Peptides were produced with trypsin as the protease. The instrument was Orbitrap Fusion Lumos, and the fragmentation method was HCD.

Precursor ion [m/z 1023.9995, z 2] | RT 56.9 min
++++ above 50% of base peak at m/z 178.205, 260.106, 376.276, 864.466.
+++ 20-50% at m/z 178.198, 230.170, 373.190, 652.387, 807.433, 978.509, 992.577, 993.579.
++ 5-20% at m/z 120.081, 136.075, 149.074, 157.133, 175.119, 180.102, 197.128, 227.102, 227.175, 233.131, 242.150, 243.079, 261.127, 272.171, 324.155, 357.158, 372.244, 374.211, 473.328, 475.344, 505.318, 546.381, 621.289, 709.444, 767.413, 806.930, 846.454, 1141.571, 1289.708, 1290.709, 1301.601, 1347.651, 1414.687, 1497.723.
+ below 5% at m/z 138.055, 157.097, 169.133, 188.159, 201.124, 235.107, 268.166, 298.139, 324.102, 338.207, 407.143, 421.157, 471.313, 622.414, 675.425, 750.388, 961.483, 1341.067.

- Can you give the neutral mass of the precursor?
  2045.984 Da, found by subtracting 1.00728 from the m/z and multiplying the difference by 2.

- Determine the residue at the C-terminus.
  Residue: lysine (K).

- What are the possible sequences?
  1. MQLIM[+15.9949]LC[+57.0215]YNPDFEK[+229.1629], secure

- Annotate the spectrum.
  immonium F at 120.081, immonium Y at 136.075, int. LI at 227.175, tag ion at 230.170, int. IM[+15.9949]-CO at 233.131, int. QL at 242.150, b2-NH3 at 243.079, b2 at 260.106, int. IM[+15.9949] at 261.127, int. C[+57.0215]Y at 324.102, b3 at 373.190, int. LIM[+15.9949] at 374.211, y1 at 376.276, int. M[+15.9949]LC[+57.0215] at 421.157, y2 at 505.318, y3 at 652.387, y4-NH3 at 750.388, y4 at 767.413, y5-H2O at 846.454, y5 at 864.466, y6-NH3 at 961.483, y6 at 978.509, y7 at 1141.571, y8 at 1301.601, y9 at 1414.687, y10-CH4SO at 1497.723

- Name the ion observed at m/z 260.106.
  What appears at m/z 260.106 is b2, namely the first 2 residues (MQ), charge 1+.

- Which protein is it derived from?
  Glutathione S-transferase Mu 1 (Gstm1, P10649), residues 109 to 122.

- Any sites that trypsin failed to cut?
  No, none.

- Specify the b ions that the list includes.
  b2 and b3.